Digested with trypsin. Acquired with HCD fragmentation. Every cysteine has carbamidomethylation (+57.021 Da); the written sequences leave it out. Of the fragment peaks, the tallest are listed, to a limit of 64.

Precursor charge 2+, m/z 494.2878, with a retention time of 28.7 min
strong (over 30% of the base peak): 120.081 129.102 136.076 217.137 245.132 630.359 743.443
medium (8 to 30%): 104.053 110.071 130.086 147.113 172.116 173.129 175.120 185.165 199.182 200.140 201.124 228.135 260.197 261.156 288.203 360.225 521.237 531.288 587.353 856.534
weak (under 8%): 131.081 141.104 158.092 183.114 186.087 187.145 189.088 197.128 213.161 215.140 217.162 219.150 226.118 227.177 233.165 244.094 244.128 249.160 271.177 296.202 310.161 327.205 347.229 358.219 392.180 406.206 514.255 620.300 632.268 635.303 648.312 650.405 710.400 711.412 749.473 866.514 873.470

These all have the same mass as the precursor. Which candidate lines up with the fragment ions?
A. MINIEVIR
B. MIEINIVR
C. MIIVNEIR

C fits best.

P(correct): 99%
Peak identities:
104.053  immonium M
158.092  y1-NH3
175.120  y1
185.165  internal-IV-CO
199.182  internal-II-CO
213.161  internal-IV
217.137  a2
227.177  internal-II
244.094  internal-NE
245.132  b2
271.177  y2-NH3
288.203  y2
327.205  internal-IVN
358.219  b3
531.288  y4
630.359  y5
743.443  y6
856.534  y7